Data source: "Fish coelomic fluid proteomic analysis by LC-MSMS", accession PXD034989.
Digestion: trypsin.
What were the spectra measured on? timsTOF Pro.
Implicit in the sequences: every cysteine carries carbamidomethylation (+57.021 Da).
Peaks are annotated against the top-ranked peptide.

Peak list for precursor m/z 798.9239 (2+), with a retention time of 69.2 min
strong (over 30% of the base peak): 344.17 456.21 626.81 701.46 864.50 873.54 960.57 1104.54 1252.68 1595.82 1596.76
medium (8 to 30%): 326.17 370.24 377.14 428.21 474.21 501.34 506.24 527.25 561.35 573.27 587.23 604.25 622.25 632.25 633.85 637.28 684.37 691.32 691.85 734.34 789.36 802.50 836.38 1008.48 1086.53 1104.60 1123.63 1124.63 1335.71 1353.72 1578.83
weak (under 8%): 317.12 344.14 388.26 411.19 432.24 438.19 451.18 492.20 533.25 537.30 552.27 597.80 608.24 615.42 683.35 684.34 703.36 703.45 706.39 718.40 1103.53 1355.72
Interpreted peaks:
388.26 y3
501.34 y4
701.46 y6
802.50 y7
873.54 y8
960.57 y9
1123.63 y10
1252.68 y11
1353.72 y12
474.21 b5
637.28 b6
370.24 y3-H2O
1335.71 y12-H2O
718.40 y13-NH3^2+
456.21 b5-H2O
451.18 internal EYSA
1124.63 y10 isotope
Call: GSVTEYSATSILQIK [confident]
Monoisotopic mass: 1595.8407 Da
Precursor error: -4.6 ppm
Share of listed intensity explained: 36%
Bond coverage: 9 of 14
Protein match: Ig-like domain-containing protein (A0A8C2DK14)
Order taken from the database: G1-V3, S10-I11, Q13-K15